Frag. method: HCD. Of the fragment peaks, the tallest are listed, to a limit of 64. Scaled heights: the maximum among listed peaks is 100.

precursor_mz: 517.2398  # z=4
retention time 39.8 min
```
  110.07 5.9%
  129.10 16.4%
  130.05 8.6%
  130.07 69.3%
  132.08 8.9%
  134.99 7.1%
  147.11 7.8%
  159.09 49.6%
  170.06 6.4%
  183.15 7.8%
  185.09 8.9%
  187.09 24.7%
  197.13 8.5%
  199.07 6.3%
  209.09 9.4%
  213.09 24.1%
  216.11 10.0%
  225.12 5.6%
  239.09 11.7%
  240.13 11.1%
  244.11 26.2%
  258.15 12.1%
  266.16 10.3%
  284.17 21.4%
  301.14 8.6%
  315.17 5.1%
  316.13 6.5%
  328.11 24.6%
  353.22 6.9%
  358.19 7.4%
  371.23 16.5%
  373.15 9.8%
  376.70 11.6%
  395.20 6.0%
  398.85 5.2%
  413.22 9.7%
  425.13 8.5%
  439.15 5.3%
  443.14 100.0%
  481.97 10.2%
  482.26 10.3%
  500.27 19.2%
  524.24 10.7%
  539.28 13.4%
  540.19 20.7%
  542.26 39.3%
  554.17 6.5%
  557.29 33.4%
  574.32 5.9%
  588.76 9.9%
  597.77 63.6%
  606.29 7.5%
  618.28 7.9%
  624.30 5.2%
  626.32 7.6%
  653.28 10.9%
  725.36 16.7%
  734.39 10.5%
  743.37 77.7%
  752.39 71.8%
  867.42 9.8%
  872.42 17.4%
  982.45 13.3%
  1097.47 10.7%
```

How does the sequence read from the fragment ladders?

The neutral mass calculated from the precursor m/z 517.2398 and charge 4+ is 2064.930 Da.

The y ions, taken from the C-terminus, build up from water plus a proton (19.018):
y1 147.11: +128.09 = K
y2 284.17: +137.06 = H
y3 413.22: +129.05 = E
y4 542.26: +129.04 = E
y6 752.39: +210.13 = maybe L/I + P; order not shown
y7 867.42: +115.03 = D
y8 982.45: +115.03 = D
y9 1097.47: +115.02 = D
Last y -> MH+ (whole peptide): 968.47 = a gap (residues unknown)

b series read N-terminus first; origin at a proton (1.007):
b2 258.15: +257.14 = maybe E + K, or R + T; order not shown
b3 371.23: +113.08 = L/I
b4 500.27: +129.04 = E
b5 557.29: +57.02 = G
b6 743.37: +186.08 = W
b7 872.42: +129.05 = E

Between the cleavages of b 872.42 and y 1097.47, by the precursor mass: 97.05 = P

From these steps alone: (257.14 Da)LEGWEPDDD(210.13 Da)EEHK. I and L are not distinguished.

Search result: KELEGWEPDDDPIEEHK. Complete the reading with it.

257.14 = KE (calculated 257.138)
210.13 = PI (calculated 210.137)
Calculated mass 2064.928 Da; observed 2064.930 Da.

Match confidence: 0.99
Annotation: internal-PDDD = 443.14; b6 = 743.37; y6 = 752.39; y10++ = 597.77; W immonium = 159.09; y4 = 542.26; b5 = 557.29; internal-GW = 244.11; internal-PDD = 328.11; internal-PD = 213.09; y2 = 284.17; internal-PDDDP = 540.19; b4 = 500.27; b7 = 872.42; b6-H2O = 725.36; b3 = 371.23; y1-H2O = 129.10; b5-H2O = 539.28; y8 = 982.45; b2 = 258.15; y6++ = 376.70; b2-H2O = 240.13; y11-H2O++ = 653.28; y4-H2O = 524.24; y9 = 1097.47; y6-H2O = 734.39; b4-H2O = 482.26; y2-H2O = 266.16; internal-GW-CO = 216.11; y10-H2O++ = 588.76; internal-EGW = 373.15; y7 = 867.42; y3 = 413.22; internal-PD-CO = 185.09; y1 = 147.11; internal-PIEEH = 606.29; b3-H2O = 353.22; internal-WE = 316.13; y3-H2O = 395.20; H immonium = 110.07; y10+++ = 398.85